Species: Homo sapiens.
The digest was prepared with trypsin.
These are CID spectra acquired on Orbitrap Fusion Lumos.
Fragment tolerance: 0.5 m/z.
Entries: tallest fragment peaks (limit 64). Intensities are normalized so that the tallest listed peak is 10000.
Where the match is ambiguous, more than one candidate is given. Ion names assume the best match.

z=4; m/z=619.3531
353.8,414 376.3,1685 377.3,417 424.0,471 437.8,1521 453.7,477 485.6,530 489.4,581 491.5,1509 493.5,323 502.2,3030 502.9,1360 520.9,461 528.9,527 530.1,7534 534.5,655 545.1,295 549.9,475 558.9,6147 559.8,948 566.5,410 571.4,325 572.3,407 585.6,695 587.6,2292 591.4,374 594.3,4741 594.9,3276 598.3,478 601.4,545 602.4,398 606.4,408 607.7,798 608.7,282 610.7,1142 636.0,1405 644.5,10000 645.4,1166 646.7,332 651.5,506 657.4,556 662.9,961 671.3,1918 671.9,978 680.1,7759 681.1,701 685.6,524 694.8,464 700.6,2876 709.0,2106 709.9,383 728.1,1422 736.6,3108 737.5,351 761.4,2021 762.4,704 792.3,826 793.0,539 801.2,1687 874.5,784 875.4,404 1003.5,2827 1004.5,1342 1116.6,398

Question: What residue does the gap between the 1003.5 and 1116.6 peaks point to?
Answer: Here the gap is 113.1, a match for leucine or isoleucine (L/I) with its residue mass of 113.1.

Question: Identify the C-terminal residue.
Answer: K, that is, lysine.

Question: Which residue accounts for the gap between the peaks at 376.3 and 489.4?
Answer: The match is leucine or isoleucine (L/I): gap 113.1, residue mass 113.1.

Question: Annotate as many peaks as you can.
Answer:
y1 376.3
y1 iso1 377.3
b6^2 437.8
y2 489.4
y9^3 491.5
b7^2 502.2
y5^2 530.1
b8^2 558.9
y6^2 587.6
b9^2 594.3
y7^2 or y13^3 644.5
b10^2 651.5
y8^2 680.1
b11^2 709.0
y9^2 736.6
b5 761.4
b5 iso1 762.4
y10^2 801.2
b6 874.5
b6 iso1 875.4
b7 1003.5
b7 iso1 1004.5
b8 1116.6

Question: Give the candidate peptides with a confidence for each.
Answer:
  [+229.1629]-SLDSELEIANDPDK[+229.1629]IK[+229.1629], probability 0.99

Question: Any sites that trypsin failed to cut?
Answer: Missed cleavage count: 1; located after K14.